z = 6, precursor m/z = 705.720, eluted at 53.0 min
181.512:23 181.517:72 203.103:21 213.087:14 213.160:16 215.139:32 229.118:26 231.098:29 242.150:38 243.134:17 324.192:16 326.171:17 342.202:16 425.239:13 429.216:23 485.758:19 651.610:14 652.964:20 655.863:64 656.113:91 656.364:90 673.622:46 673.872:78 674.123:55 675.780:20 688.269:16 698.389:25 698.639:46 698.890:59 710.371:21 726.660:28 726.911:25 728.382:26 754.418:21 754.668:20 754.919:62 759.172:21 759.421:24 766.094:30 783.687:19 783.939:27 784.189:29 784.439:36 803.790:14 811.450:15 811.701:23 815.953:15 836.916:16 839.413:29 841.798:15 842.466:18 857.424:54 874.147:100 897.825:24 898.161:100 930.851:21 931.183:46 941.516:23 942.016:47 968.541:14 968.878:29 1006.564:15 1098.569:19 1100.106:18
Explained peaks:
| m/z | ion |
|---|---|
| 203.103 | a2 |
| 213.087 | b2-H2O |
| 231.098 | b2 |
| 710.371 | b7-H2O |
| 728.382 | b7 |
| 839.413 | b8-H2O |
| 841.798 | y23^3 |
| 857.424 | b8 |
| 874.147 | y24^3 |
| 897.825 | y25^3 |
| 930.851 | y26^3 |
| 931.183 | y26^3 iso1 |
| 941.516 | y18^2 |
| 942.016 | y18^2 iso1 |
| 968.541 | y27^3 |
| 968.878 | y27^3 iso1 |
| 1098.569 | b10 |
Proposed peptide: TESSPLLEIQVELVAPDIVWKPDLGEGGAKPGLRDMIKK 90%
Modified residues: none
Monoisotopic mass: 4228.2817 Da
Explained intensity: 26%
Observed mass: 4228.276 Da

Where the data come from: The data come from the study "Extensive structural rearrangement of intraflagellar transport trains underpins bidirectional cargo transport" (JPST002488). In terms of species, the sample is from Chlamydomonas reinhardtii. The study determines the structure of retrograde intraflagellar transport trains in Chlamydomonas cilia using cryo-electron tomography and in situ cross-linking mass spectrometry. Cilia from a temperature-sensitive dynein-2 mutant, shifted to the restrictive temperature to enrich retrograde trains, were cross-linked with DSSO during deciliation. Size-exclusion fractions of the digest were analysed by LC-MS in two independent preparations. Conditions of this sample: strain: CC-4422 (dhc1b-3, mt+); genotype: dhc1b-3 temperature-sensitive dynein-2 heavy chain mutant; material: cilia; treatment: 34 °C for 10 hours, in situ DSSO cross-linking; medium: Tris-acetate-phosphate (TAP); extract: DSSO cross-linked peptides, size exclusion chromatography fraction; fraction: SEC B2. Cleavage enzyme: trypsin. Note that the instrument was Orbitrap Eclipse.